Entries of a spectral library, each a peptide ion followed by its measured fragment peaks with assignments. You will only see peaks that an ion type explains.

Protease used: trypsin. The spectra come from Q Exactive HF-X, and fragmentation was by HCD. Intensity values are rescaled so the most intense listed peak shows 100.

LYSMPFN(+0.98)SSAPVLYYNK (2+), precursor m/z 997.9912
104.055(5.1%) = Imm-M
120.083(9.4%) = Imm-F
129.104(11.8%) = y1-H2O
136.078(36.0%) = Imm-Y
147.115(5.9%) = y1
217.137(22.6%) = internal-PF-CO
245.132(15.9%) = internal-PF
249.163(46.1%) = a2
251.106(5.9%) = internal-YS
261.159(16.4%) = y2
277.158(61.0%) = b2
346.181(67.9%) = b3-H2O
360.159(16.1%) = internal-PFN(+0.98)
364.191(100.0%) = b3
424.225(30.0%) = y3
447.193(10.0%) = internal-PFN(+0.98)S
477.223(6.3%) = b4-H2O
587.291(23.1%) = y4
592.293(5.6%) = b5
605.260(6.4%) = internal-PFN(+0.98)SSA
700.377(17.3%) = y5
741.876(5.4%) = y13-H2O²⁺
750.882(45.2%) = y13²⁺
816.406(7.4%) = y14²⁺
896.499(40.2%) = y7
967.538(9.9%) = y8
1054.565(17.9%) = y9
1141.606(21.3%) = y10
1256.630(27.9%) = y11
1403.698(10.0%) = y12
1500.758(53.8%) = y13
Assignment confidence: secure

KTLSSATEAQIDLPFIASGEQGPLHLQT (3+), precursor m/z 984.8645
101.073(20.0%) = Imm-Q
120.083(22.7%) = Imm-F
358.219(34.8%) = internal-LPF
429.255(22.3%) = internal-PFIA
498.274(25.7%) = y4
503.264(19.3%) = y9-NH3²⁺
623.326(46.3%) = b12²⁺
708.413(32.6%) = y6
728.395(19.1%) = b14²⁺
765.436(58.3%) = y7
797.916(39.1%) = y15²⁺
818.438(28.0%) = b8
876.478(29.0%) = y8-NH3
889.478(28.0%) = b9
1017.536(34.9%) = b10
1022.534(18.1%) = y9
1079.553(68.0%) = y10
1130.597(23.7%) = b11
1166.586(76.9%) = y11
1237.626(64.5%) = y12
1245.644(49.0%) = b12
1350.705(19.2%) = y13
1358.733(100.0%) = b13
1594.840(46.1%) = y15
Assignment confidence: secure

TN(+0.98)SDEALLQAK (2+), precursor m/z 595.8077
101.073(12.2%) = Imm-Q
129.104(93.7%) = y1-H2O
130.088(33.8%) = y1-NH3
147.115(100.0%) = y1
199.074(18.7%) = b2-H2O
217.085(50.4%) = b2
218.153(44.5%) = y2
286.108(15.0%) = b3-H2O
304.118(25.8%) = b3
328.202(16.9%) = y3-H2O
329.186(18.2%) = y3-NH3
346.213(41.6%) = y3
401.137(19.6%) = b4-H2O
419.146(18.4%) = b4
459.299(57.3%) = y4
530.179(11.8%) = b5-H2O
572.385(50.6%) = y5
643.423(63.7%) = y6
772.466(42.3%) = y7
887.495(61.3%) = y8
974.528(39.3%) = y9
1089.556(24.9%) = y10
Assignment confidence: secure

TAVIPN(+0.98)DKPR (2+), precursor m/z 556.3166
143.120(2.3%) = internal-AV-CO
145.099(9.7%) = a2
171.116(2.2%) = internal-AV
173.094(34.9%) = b2
175.122(6.2%) = y1
185.168(5.5%) = internal-VI-CO
213.163(2.7%) = internal-VI
272.164(69.9%) = b3
357.256(6.1%) = a4
364.195(30.1%) = y6²⁺
385.253(5.4%) = b4
400.274(12.0%) = y3
420.739(6.0%) = y7²⁺
515.302(15.3%) = y4
630.332(9.6%) = y5
709.370(3.2%) = y6-H2O
727.383(100.0%) = y6
840.473(7.6%) = y7
939.543(5.6%) = y8
Assignment confidence: secure

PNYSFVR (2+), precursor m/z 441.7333
120.083(13.7%) = Imm-F
136.077(9.0%) = Imm-Y
158.094(5.2%) = y1-NH3
175.121(31.3%) = y1
184.110(15.8%) = a2
195.079(5.5%) = b2-NH3
212.106(54.2%) = b2
235.111(2.7%) = internal-SF
257.164(5.4%) = y2-NH3
274.191(8.9%) = y2
375.170(5.6%) = b3
404.236(3.3%) = y3-NH3
421.261(21.3%) = y3
433.218(9.7%) = precursor-NH3²⁺
445.175(4.2%) = b4-NH3
491.268(2.5%) = y4-NH3
508.294(42.6%) = y4
653.350(2.3%) = y5-H2O
654.329(2.6%) = y5-NH3
671.360(71.5%) = y5
768.378(22.1%) = y6-NH3
785.404(100.0%) = y6
Assignment confidence: secure